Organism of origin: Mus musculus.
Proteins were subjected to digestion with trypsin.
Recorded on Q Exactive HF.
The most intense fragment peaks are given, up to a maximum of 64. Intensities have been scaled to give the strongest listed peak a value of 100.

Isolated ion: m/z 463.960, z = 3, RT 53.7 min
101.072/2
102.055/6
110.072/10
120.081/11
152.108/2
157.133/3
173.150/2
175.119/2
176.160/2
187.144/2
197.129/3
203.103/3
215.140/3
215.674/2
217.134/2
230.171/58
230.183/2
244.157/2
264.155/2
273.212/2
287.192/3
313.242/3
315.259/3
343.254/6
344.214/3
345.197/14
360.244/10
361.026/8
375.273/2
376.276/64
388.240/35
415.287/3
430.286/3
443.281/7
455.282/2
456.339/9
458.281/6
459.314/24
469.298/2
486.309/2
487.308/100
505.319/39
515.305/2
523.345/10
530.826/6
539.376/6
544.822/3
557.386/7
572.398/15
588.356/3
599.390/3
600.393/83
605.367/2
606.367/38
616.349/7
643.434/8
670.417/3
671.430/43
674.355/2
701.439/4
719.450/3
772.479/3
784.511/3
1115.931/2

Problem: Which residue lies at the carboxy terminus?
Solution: Lysine, symbol K.

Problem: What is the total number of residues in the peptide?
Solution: It contains 9 residues.

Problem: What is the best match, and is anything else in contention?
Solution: [TMT6plex]-GTVLALTEK[TMT6plex], 0.90

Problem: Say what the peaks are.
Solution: y1 +K[TMT6plex] at 376.276, y2 +E at 505.319, y3 +T at 606.367, y4 +L at 719.450, b1 +[TMT6plex]-G at 287.192, b2 +T at 388.240, b3 +V at 487.308, b4 +L at 600.393, b5 +A at 671.430, b6 +L at 784.511, y2-H2O^2 at 244.157, y3-H2O at 588.356, y4-H2O at 701.439, y5-H2O at 772.479, y6-H2O^2 at 443.281, b3-H2O at 469.298, a2 at 360.244, a3 at 459.314, a4 at 572.398, a5 at 643.434, LT-CO internal at 187.144, LT-H2O internal at 197.129, LT internal at 215.140, imm E at 102.055, whole tag at 230.171